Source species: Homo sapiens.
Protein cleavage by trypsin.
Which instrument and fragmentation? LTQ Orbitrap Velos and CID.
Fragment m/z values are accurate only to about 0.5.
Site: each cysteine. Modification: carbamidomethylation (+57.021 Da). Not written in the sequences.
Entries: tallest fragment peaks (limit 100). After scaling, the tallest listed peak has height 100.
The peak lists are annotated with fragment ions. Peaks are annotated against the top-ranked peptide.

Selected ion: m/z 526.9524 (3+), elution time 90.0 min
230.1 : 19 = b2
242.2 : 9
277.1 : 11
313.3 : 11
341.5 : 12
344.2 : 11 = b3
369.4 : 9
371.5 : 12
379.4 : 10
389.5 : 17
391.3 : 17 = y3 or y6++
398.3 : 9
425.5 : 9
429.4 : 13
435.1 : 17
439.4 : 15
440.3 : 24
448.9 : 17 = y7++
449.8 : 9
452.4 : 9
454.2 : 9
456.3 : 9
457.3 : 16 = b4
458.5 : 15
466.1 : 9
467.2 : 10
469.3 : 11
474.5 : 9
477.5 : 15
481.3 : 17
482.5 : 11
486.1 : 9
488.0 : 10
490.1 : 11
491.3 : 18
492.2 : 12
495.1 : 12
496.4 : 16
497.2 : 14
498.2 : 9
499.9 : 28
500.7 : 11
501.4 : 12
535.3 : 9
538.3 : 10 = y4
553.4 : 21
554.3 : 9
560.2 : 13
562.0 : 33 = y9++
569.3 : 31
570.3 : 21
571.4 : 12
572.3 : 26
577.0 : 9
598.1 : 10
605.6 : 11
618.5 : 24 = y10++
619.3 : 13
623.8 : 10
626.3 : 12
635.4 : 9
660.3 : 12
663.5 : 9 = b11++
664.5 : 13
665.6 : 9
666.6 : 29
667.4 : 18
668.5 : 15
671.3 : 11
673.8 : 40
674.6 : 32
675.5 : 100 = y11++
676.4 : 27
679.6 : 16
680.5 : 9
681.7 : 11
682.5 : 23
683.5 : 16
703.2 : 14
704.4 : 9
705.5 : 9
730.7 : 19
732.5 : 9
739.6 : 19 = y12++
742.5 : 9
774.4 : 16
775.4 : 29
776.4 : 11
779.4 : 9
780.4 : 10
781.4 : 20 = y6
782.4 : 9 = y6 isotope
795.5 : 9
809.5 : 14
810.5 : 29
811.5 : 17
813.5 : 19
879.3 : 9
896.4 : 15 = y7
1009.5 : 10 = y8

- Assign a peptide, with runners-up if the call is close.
  1. TQNILLDNEFHVK(+8.01) (99%)

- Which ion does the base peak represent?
  It is y11++ at m/z 675.5: the last 11 residues (NILLDNEFHVK), charge 2+.

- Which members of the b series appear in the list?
  b2, b3, b4 and b11.

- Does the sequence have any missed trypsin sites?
  No missed cleavages.

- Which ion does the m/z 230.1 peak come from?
  The ion b2 gives the peak at m/z 230.1; it corresponds to the first 2 residues (TQ), charge 1+.